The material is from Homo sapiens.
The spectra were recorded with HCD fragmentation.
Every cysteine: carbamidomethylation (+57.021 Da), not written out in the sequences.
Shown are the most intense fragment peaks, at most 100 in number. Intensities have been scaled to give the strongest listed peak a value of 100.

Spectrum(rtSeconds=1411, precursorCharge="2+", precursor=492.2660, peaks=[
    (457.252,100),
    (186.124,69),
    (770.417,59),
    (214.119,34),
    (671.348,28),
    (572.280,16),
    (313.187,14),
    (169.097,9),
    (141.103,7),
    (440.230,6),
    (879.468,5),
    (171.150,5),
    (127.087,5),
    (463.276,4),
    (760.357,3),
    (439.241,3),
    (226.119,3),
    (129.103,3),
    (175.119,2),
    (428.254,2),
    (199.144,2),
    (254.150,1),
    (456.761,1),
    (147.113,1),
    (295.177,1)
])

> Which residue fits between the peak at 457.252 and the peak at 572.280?
The two peaks differ by 115.028; this matches aspartate (D), residue mass 115.027.

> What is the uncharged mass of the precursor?
Mass (neutral) 982.517 Da, computed as (m/z − 1.00728) × 2.

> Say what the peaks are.
171.150 [VV-CO internal], 175.119 [y1], 186.124 [a2], 199.144 [VV internal], 214.119 [b2], 226.119 [PQ internal], 295.177 [b3-H2O], 313.187 [b3], 439.241 [y4-H2O], 440.230 [y4-NH3], 457.252 [y4], 572.280 [y5], 671.348 [y6], 770.417 [y7]

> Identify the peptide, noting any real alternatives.
  NVVVDPQGR (0.99)